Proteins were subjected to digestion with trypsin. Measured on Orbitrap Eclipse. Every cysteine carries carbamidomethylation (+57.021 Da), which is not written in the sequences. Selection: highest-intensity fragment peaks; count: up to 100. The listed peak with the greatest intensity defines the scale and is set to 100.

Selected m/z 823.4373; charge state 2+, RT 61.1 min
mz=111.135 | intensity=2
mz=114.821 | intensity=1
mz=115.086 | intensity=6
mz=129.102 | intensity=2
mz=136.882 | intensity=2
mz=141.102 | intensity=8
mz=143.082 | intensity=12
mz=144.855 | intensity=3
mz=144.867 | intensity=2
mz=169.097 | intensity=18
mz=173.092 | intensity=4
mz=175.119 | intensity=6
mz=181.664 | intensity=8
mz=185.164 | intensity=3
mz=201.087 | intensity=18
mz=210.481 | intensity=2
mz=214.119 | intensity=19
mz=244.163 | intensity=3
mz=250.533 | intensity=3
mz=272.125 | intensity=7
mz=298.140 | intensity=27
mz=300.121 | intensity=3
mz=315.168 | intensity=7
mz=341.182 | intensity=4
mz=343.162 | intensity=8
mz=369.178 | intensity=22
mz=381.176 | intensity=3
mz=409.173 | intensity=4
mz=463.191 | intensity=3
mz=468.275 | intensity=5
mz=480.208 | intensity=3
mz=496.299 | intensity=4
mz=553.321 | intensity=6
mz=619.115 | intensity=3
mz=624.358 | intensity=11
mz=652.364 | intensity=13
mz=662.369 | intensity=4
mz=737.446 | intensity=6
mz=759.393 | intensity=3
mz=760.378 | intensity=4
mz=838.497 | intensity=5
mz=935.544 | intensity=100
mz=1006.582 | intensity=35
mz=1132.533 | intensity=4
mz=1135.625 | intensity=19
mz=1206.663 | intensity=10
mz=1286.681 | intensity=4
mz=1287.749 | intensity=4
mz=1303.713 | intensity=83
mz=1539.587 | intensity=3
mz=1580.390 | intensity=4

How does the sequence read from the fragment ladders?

The neutral mass calculated from the precursor m/z 823.4373 and charge 2+ is 1644.860 Da.

Beginning at water plus a proton (19.018), read the y ions from the C-terminus:
y1 175.119: +156.101 = R
y 496.299: +321.180 = an open gap
y 553.321: +57.022 = G
y 624.358: +71.037 = A
y 737.446: +113.088 = L/I
y 838.497: +101.051 = T
y 935.544: +97.047 = P
y 1006.582: +71.038 = A
y 1135.625: +129.043 = E
y 1206.663: +71.038 = A
y 1303.713: +97.050 = P
From the last y ion to the intact peptide (MH+): 342.15 = an open gap

b series | from N-terminus | start H+ (1.007):
b2 143.082: +142.075 = a gap consistent with A + A
b3 214.119: +71.037 = A
b4 343.162: +129.043 = E

Together the steps give [gap 142.075]AEPAEAPTLAG[gap 321.180]R, with each open stretch written as its mass. Leu and Ile weigh the same, so both are written L.

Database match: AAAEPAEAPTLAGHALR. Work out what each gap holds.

AA accounts for the 142.075 gap (calc. 142.074).
HAL accounts for the 321.180 gap (calc. 321.180).
The whole peptide comes to 1644.858 Da, against 1644.860 measured.

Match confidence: secure, 99%
Peak labels: 115.086 a2; 141.102 internal PA-CO; 143.082 b2; 169.097 internal PA; 173.092 internal AE-CO; 175.119 y1; 201.087 internal AE; 214.119 b3; 272.125 internal AAE; 298.140 internal AEP; 315.168 a4; 343.162 b4; 369.178 internal AAEP; 468.275 y9^2; 496.299 y4; 553.321 y5; 624.358 y6; 652.364 y13^2; 737.446 y7; 838.497 y8; 935.544 y9; 1006.582 y10; 1135.625 y11; 1206.663 y12; 1286.681 y13-NH3; 1303.713 y13